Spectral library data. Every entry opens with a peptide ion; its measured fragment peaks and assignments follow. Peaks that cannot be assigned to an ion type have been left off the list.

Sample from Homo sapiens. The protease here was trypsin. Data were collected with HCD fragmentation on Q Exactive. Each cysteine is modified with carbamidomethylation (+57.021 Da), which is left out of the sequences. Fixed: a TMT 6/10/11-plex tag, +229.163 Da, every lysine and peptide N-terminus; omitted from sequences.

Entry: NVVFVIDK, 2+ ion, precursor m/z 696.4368
120.0809 5 immonium F
199.1443 1 int(VV)
219.1493 2 int(VF-CO)
230.1702 99 intact tag
247.1443 7 int(VF)
316.2184 15 a1
344.2130 83 b1
346.2127 6 int(VVF)
359.2489 1 y1-NH3
376.2756 100 y1
415.2867 40 a2
443.2816 70 b2
474.2750 1 y2-NH3
491.3027 30 y2
514.3564 7 a3
525.3252 2 b3-NH3
542.3503 62 b3
604.3868 31 y3
661.4242 8 a4
672.3939 1 b4-NH3
687.9247 5 precursor-NH3 2+
689.4180 60 b4
703.4549 24 y4
760.4919 6 a5
788.4863 34 b5
850.5237 32 y5
901.5720 11 b6
949.5906 23 y6
1016.5966 18 b7
1048.6638 6 y7
Probability: 99%

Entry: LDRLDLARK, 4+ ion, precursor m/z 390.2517
230.1700 100 intact tag
258.1779 5 y2-NH3 2+
293.6964 2 y3-NH3 2+
302.2108 5 y3 2+
307.6941 13 b3 2+
315.2581 2 a1
343.2550 10 b1
350.2398 4 y4-NH3 2+
358.7521 32 y4 2+
367.5745 6 y7 3+
367.9086 8 y7 3+ M+1
376.2754 21 y1
385.2202 5 int(DRL)
394.9102 3 b8 3+
407.2594 1 y5-H2O 2+
416.2652 15 y5 2+
421.7498 58 b5 2+
456.2568 3 int(DLAR)
458.2807 25 b2
472.8071 8 y6 2+
473.3076 8 y6 2+ M+1
500.2468 2 int(DRLD)
513.8108 6 b7 2+
515.3505 6 y2-NH3
586.3859 6 a3
597.3558 13 b3-NH3
825.4690 5 b5-NH3
Probability: 99%

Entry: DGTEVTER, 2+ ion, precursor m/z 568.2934
158.0923 19 y1-NH3
175.1188 100 y1
203.1026 6 int(TE-CO)
230.1700 22 intact tag
231.0980 6 int(TE)
287.1352 6 y2-NH3
345.1972 18 b1
388.1831 6 y3-NH3
402.2177 13 b2
475.2741 4 a3
485.2558 12 b3-H2O
503.2659 17 b3
504.2764 24 y4
559.2872 11 precursor-H2O 2+
604.3151 23 a4
614.2990 4 b4-H2O
632.3089 91 b4
703.3837 18 a5
731.3768 44 b5
791.3892 57 y7
804.4330 5 a6
814.4143 16 b6-H2O
832.4247 16 b6
961.4610 16 b7
Probability: 99%

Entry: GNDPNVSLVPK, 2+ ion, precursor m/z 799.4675
201.1239 1 int(SL)
212.1029 7 int(PN)
230.1700 32 intact tag
259.1964 2 a1
287.1910 3 b1
311.1708 3 int(PNV)
373.2384 3 a2
376.2755 15 y1
398.2030 2 int(PNVS)
401.2351 7 b2
473.3282 100 y2
499.2330 2 b3-NH3
511.2846 2 int(PNVSL)
516.2609 98 b3
572.3954 9 y3
710.3344 2 b5-NH3
727.3549 14 b5
772.5125 7 y5
790.9574 2 precursor-NH3 2+
826.4269 8 b6
895.4443 7 b7-H2O
913.4571 15 b7
998.5476 6 a8
1008.5303 6 b8-H2O
1026.5425 16 b8
1082.6746 9 y8
1125.6072 14 b9
Probability: 99%

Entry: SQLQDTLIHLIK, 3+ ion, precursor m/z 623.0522
189.0872 1 int(DT-CO)
199.0714 3 int(DT-H2O)
217.0821 3 int(DT)
223.1556 23 int(IH-CO)
230.1704 35 intact tag
242.1498 1 int(QL)
244.0929 5 int(QD)
251.1504 28 int(IH)
289.2069 2 a1
317.2027 6 b1
357.1777 1 int(LQD)
359.2492 2 y1-NH3
364.2339 11 int(LIH)
370.2553 20 y4 2+
376.2760 78 y1
417.2665 4 a2
427.2502 1 b2-H2O
445.2615 37 b2
489.3602 100 y2
530.3506 7 a3
558.3456 32 b3
602.4445 77 y3
633.3550 5 b9 2+
658.4088 4 a4
686.4037 23 b4
703.4280 1 y10-NH3 2+
739.5038 38 y4
784.4045 3 b5-NH3
801.4309 60 b5
852.5883 9 y5
874.4846 7 a6
884.4692 20 b6-H2O
902.4789 58 b6
965.6715 1 y6
987.5676 13 a7
997.5508 11 b7-H2O
1015.5630 48 b7
1100.6536 2 a8
1128.6475 25 b8
Probability: 99%

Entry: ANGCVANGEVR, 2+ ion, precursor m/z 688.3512
158.0925 10 y1-NH3
175.1188 58 y1
230.1701 73 intact tag
257.1603 10 y2-NH3
273.2118 25 a1
274.1871 100 y2
301.2068 28 b1
415.2509 5 b2
444.2739 5 a3
557.2661 6 y5-NH3
604.3082 22 a4
632.3030 41 b4
645.3307 6 y6
679.8377 7 precursor-NH3 2+
731.3688 36 b5
744.3973 8 y7
802.4080 28 b6
916.4459 11 b7
961.4534 7 y9
973.4749 7 b8
1058.4670 9 y10-NH3
1075.4945 24 y10
1102.5164 36 b9
Probability: 99%